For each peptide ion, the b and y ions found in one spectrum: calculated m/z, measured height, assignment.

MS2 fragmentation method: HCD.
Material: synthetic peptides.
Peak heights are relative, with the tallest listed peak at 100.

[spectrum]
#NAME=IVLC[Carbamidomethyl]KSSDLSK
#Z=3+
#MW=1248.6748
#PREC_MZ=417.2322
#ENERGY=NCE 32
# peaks
* 147.11; 40 = y1
* 213.16; 48 = b2
* 234.14; 57 = y2
* 326.24; 1 = b3
* 347.23; 37 = y3
* 382.71; 9 = y7 2+
* 462.26; 11 = y4
* 462.73; 100 = y8 2+
* 519.27; 57 = y9 2+
* 549.29; 20 = y5
* 568.80; 21 = y10 2+
* 636.32; 99 = y6
* 764.41; 80 = y7
* 903.46; 2 = b8
* 924.45; 47 = y8
* 1037.53; 4 = y9

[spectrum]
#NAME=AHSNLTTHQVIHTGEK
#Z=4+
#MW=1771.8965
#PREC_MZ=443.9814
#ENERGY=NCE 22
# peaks
* 147.11; 10 = y1
* 209.10; 61 = b2
* 286.15; 11 = y5 2+
* 296.14; 3 = b3
* 312.66; 7 = b6 2+
* 333.18; 6 = y3
* 350.19; 12 = y9 3+
* 383.87; 11 = y10 3+
* 392.22; 3 = y7 2+
* 410.18; 11 = b4
* 417.55; 5 = y11 3+
* 431.71; 9 = b8 2+
* 434.22; 32 = y4
* 447.23; 30 = b12 3+
* 455.25; 2 = y12 3+
* 456.25; 10 = y8 2+
* 480.92; 7 = b13 3+
* 493.26; 6 = y13 3+
* 495.74; 9 = b9 2+
* 499.92; 2 = b14 3+
* 522.27; 100 = y14 3+
* 523.26; 19 = b5
* 524.78; 33 = y9 2+
* 542.94; 41 = b15 3+
* 545.28; 22 = b10 2+
* 567.96; 11 = y15 3+
* 571.28; 15 = y5
* 575.30; 45 = y10 2+
* 601.82; 18 = b11 2+
* 624.31; 6 = b6
* 625.83; 27 = y11 2+
* 670.35; 2 = b12 2+
* 682.37; 20 = y12 2+
* 684.37; 3 = y6
* 725.36; 3 = b7
* 739.39; 2 = y13 2+
* 783.44; 2 = y7
* 911.49; 3 = y8

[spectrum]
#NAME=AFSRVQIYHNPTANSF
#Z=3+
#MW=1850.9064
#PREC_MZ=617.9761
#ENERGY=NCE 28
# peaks
* 166.09; 100 = y1
* 219.11; 2 = b2
* 253.12; 22 = y2
* 367.16; 3 = y3
* 551.79; 7 = b9 2+
* 608.81; 52 = b10 2+
* 657.34; 7 = b11 2+
* 689.37; 3 = b6
* 707.86; 19 = b12 2+
* 743.38; 24 = b13 2+
* 800.40; 38 = b14 2+
* 802.46; 4 = b7
* 843.92; 43 = b15 2+
* 965.52; 6 = b8
* 1102.58; 6 = b9
* 1216.62; 7 = b10

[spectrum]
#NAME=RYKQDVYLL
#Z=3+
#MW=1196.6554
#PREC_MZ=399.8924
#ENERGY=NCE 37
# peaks
* 132.10; 99 = y1
* 320.17; 26 = b2
* 346.18; 27 = b5 2+
* 395.71; 13 = b6 2+
* 448.27; 18 = b3
* 576.33; 25 = b4
* 691.35; 100 = b5
* 790.42; 12 = b6

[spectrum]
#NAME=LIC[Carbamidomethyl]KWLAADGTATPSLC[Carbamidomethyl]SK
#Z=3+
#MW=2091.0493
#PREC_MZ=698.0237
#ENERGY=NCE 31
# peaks
* 147.11; 12 = y1
* 227.18; 20 = b2
* 234.14; 8 = y2
* 346.18; 30 = y6 2+
* 387.21; 10 = b3
* 394.18; 17 = y3
* 396.70; 5 = y7 2+
* 443.25; 3 = b7 2+
* 507.26; 7 = y4
* 515.30; 3 = b4
* 536.29; 6 = b9 2+
* 564.80; 3 = b10 2+
* 594.29; 12 = y5
* 604.28; 5 = y12 2+
* 615.32; 2 = b11 2+
* 691.34; 100 = y6
* 701.38; 8 = b5
* 792.39; 33 = y7
* 793.41; 14 = b15 2+
* 814.46; 10 = b6
* 863.43; 23 = y8
* 885.50; 9 = b7
* 933.45; 7 = y17 2+
* 956.54; 5 = b8
* 964.48; 6 = y9
* 1021.50; 7 = y10
* 1071.57; 4 = b9
* 1136.53; 3 = y11
* 1207.56; 3 = y12
* 1278.60; 4 = y13

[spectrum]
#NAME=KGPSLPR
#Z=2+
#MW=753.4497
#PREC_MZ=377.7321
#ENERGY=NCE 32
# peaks
* 175.12; 18 = y1
* 186.12; 4 = b2
* 272.17; 9 = y2
* 285.17; 24 = y5 2+
* 313.68; 1 = y6 2+
* 385.26; 6 = y3
* 472.29; 22 = y4
* 483.29; 1 = b5
* 569.34; 36 = y5
* 626.36; 100 = y6

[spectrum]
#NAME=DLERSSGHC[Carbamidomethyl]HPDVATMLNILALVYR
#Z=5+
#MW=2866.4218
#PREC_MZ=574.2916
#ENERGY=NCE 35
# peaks
* 175.12; 18 = y1
* 229.12; 3 = b2
* 275.67; 3 = y4 2+
* 311.19; 1 = y5 2+
* 338.18; 14 = y2
* 367.73; 2 = y6 2+
* 437.25; 31 = y3
* 441.71; 1 = b8 2+
* 464.53; 4 = b12 3+
* 497.55; 3 = b13 3+
* 514.26; 1 = b4
* 521.23; 7 = b14 3+
* 550.33; 47 = y4
* 554.91; 15 = b15 3+
* 590.25; 6 = b10 2+
* 598.59; 3 = b16 3+
* 621.37; 100 = y5
* 636.29; 1 = b17 3+
* 674.30; 4 = b18 3+
* 696.29; 10 = b12 2+
* 712.00; 3 = b19 3+
* 734.46; 36 = y6
* 745.83; 9 = b13 2+
* 781.34; 17 = b14 2+
* 831.87; 33 = b15 2+
* 847.54; 3 = y7
* 882.41; 1 = b8
* 897.39; 37 = b16 2+
* 913.50; 1 = y16 2+
* 953.93; 15 = b17 2+
* 961.58; 1 = y8
* 1010.95; 20 = b18 2+
* 1042.44; 1 = b9
* 1179.50; 2 = b10